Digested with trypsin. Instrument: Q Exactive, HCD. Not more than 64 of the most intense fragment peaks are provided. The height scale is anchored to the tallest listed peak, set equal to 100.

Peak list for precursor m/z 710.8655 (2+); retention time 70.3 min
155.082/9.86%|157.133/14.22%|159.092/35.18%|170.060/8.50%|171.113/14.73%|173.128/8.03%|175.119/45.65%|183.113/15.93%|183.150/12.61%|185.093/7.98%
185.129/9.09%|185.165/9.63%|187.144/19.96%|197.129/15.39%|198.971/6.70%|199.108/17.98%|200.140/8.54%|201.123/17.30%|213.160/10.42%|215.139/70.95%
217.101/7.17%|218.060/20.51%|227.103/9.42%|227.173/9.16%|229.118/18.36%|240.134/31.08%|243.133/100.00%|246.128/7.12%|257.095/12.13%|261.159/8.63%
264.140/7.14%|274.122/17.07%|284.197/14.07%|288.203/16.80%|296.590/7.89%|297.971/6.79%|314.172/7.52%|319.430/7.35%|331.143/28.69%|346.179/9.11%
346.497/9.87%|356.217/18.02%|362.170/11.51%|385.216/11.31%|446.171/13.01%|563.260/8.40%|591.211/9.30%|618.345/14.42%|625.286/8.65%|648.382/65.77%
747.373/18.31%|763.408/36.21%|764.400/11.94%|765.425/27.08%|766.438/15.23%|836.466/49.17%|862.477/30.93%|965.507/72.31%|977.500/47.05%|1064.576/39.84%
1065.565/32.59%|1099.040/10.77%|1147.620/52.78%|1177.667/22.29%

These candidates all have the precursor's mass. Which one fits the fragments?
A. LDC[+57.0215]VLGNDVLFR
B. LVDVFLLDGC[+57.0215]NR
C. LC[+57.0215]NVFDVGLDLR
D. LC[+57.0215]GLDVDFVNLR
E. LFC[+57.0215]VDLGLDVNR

Pick D, LC[+57.0215]GLDVDFVNLR. The b and y ions that match come to 3 for A, 2 for B, 4 for C, 8 for D and 2 for E.

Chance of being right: 0.99
Fragment ions:
175.119	y1
246.128	a2
274.122	b2
288.203	y2
331.143	b3
362.170	int VDF
385.216	y3-NH3
446.171	int C[+57.0215]GLD
648.382	y5
763.408	y6
862.477	y7
977.500	y8